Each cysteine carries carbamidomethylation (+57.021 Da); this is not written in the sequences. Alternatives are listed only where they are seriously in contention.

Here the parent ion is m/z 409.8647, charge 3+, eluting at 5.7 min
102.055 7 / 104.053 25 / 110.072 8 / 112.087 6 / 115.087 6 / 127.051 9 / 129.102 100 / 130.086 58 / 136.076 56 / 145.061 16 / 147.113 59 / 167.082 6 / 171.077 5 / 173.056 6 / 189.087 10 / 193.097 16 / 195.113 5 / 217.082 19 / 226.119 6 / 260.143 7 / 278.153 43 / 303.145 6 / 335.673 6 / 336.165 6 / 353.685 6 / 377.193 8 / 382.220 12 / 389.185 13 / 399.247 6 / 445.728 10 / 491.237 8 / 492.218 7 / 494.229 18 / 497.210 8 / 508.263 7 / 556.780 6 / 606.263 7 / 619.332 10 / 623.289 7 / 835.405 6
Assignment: DGYRNKSEMK - 0.99
Chemical formula: C50H82N16O18S
Precursor mass error: +0.7 ppm
Explained intensity: 77%
Species: Mus musculus
Order not fixed by the main ion series: Y3-R4, S7-E8
Peaks accounted for:
102.055 7 (imm. E) / 104.053 25 (imm. M) / 110.072 8 (?) / 112.087 6 (imm. R-NH3) / 115.087 6 (?) / 127.051 9 (?) / 129.102 100 (y1-H2O) / 130.086 58 (y1-NH3) / 136.076 56 (imm. Y) / 145.061 16 (a2) / 147.113 59 (y1) / 167.082 6 (?) / 171.077 5 (?) / 173.056 6 (b2) / 189.087 10 (internal-SE-CO) / 193.097 16 (?) / 195.113 5 (?) / 217.082 19 (internal-SE) / 226.119 6 (?) / 260.143 7 (y2-H2O) / 278.153 43 (y2) / 303.145 6 (?) / 335.673 6 (?) / 336.165 6 (?) / 353.685 6 (?) / 377.193 8 (internal-GYR) / 382.220 12 (?) / 389.185 13 (y3-H2O) / 399.247 6 (internal-RNK) / 445.728 10 (?) / 491.237 8 (internal-GYRN) / 492.218 7 (b4) / 494.229 18 (y4) / 497.210 8 (?) / 508.263 7 (?) / 556.780 6 (y9(2+)) / 606.263 7 (b5) / 619.332 10 (?) / 623.289 7 (?) / 835.405 6 (?)

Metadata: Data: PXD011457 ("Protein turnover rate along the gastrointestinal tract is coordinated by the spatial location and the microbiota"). This one is from Mus musculus. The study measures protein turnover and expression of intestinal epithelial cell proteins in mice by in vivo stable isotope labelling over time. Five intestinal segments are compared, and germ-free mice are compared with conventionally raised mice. Experimental condition: fraction: SAX fraction pH 11. Proteolytic enzyme: trypsin. Peptide fragmentation: HCD.